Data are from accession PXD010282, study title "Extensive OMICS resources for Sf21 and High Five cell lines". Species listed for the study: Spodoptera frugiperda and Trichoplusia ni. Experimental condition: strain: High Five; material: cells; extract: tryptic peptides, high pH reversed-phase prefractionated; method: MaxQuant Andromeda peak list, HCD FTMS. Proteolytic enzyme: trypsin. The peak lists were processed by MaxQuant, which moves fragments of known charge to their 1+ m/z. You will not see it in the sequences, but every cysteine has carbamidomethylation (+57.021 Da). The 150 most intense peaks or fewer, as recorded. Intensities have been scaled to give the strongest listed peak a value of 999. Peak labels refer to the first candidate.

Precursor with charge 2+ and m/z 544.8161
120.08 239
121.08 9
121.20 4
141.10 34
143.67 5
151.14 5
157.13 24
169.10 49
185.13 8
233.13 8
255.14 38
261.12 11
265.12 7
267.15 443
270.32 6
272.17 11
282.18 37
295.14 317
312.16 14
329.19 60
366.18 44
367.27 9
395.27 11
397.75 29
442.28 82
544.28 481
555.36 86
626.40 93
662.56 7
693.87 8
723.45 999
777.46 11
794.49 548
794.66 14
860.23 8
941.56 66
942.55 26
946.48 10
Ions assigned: y2 +PR = 272.17; y3 +G = 329.19; y4 +L = 442.28; y5 +I = 555.36; y6 +A = 626.40; y7 +P = 723.45; y8 +A = 794.49; y8++ = 397.75; y9 +F = 941.56; b2 +FF = 295.14; b3 +A = 366.18; y2-NH3 = 255.14; y3-NH3 = 312.16; y8-NH3 = 777.46; a2 = 267.15; int AP-CO = 141.10; int AI-CO = 157.13; int AP = 169.10; int AI = 185.13; int PAI = 282.18; int PAIL = 395.27; imm(F) = 120.08; imm(F) isotope = 121.08
Top hit: FFAPAILGPR
Confidence: 0.99
Theoretical neutral mass: 1087.6179 Da | Precursor mass error: -0.2 ppm | Share of listed intensity explained: 84% | Cleavages seen: 8 of 9 | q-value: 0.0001 | Measured neutral mass: 1087.618 Da